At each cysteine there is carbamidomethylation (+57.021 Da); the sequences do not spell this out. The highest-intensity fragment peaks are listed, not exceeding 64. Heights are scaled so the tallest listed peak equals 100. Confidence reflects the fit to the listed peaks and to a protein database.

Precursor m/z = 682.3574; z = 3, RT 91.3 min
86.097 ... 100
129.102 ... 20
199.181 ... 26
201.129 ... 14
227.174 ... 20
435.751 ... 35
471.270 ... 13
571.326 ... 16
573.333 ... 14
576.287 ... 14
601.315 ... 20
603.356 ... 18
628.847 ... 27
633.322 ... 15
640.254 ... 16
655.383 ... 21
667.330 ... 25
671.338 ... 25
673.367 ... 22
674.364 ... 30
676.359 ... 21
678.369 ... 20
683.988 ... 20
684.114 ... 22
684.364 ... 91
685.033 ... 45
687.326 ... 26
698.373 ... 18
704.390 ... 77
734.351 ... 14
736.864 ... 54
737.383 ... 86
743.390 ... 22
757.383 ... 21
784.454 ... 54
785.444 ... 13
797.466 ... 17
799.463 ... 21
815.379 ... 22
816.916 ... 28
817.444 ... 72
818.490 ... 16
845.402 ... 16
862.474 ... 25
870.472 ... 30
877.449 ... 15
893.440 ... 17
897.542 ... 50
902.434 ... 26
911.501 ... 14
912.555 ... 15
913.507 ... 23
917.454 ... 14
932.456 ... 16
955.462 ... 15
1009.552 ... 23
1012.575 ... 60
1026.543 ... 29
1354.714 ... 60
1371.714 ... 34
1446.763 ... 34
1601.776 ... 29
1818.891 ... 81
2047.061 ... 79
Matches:
  LLWWTGDENLITVDGGKK, probability 90%
PTMs: none | Intensity explained: 23% | Stretches of unproven order: T5-I11, V13-K18
Peak labels:
603.356	y6
704.390	y7
1446.763	y14
816.916	y15++
1818.891	y16
227.174	b2
129.102	y1-H2O
799.463	y8-H2O
912.555	y9-H2O
199.181	a2
676.359	precursor-H2O+++
86.097	immonium L/I

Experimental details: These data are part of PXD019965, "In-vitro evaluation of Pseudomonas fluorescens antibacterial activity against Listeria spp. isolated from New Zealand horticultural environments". Sample from Pseudomonas fluorescens. Cultures grown 24 h in BHI broth, pelleted; whole-cell lysates urea-denatured, cysteines alkylated with iodoacetamide, trypsin digested; nanoLC-MS/MS on TripleTOF 6600 with information-dependent acquisition, ProteinPilot search against UniProt P. fluorescens. Conditions of this sample: material: cells; medium: BHI broth; time: 24 h growth; extract: whole-cell lysate, tryptic digest. Cleavage enzyme: trypsin. Instrument: TripleTOF 6600.